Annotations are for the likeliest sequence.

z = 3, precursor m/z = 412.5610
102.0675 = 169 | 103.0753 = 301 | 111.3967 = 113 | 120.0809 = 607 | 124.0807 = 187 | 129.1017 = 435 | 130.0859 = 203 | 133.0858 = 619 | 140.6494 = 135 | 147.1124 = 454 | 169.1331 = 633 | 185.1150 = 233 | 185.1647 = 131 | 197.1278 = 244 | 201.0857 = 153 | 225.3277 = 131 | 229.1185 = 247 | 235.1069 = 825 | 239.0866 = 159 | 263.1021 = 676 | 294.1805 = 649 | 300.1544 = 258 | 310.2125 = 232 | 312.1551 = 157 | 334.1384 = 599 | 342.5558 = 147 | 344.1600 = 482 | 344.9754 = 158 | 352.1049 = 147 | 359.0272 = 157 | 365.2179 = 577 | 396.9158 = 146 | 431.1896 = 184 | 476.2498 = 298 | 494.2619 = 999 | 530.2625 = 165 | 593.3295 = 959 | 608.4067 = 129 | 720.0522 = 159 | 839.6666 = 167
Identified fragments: 147.1124 y1 +K, 294.1805 y2 +F, 365.2179 y3 +A, 494.2619 y4 +E, 593.3295 y5 +V, 263.1021 b2 +DF, 334.1384 b3 +A, 431.1896 b4 +P, 530.2625 b5 +V, 129.1017 y1-H2O, 130.0859 y1-NH3, 476.2498 y4-H2O, 235.1069 a2, 169.1331 internal PV-CO, 197.1278 internal PV, 201.0857 internal EA, 229.1185 internal VE, 300.1544 internal VEA, 310.2125 internal PVI, 120.0809 F immonium
Match: DFAPVIVEAFK
Est. probability: 99%
Close rivals: none
Mass error: +1.1 ppm
Cleavages seen: 9 of 10
Source protein: Regulation of nuclear pre-mRNA domain-containing protein 1A (RPRD1A, Q96P16)
Order taken from the database: D1-F2

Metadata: The sample originates from Homo sapiens. Conditions of this sample: material: colorectal tissue, microdissected cells (FFPE); clinical group: adenoma. Proteolytic enzyme: trypsin. Acquired with HCD fragmentation.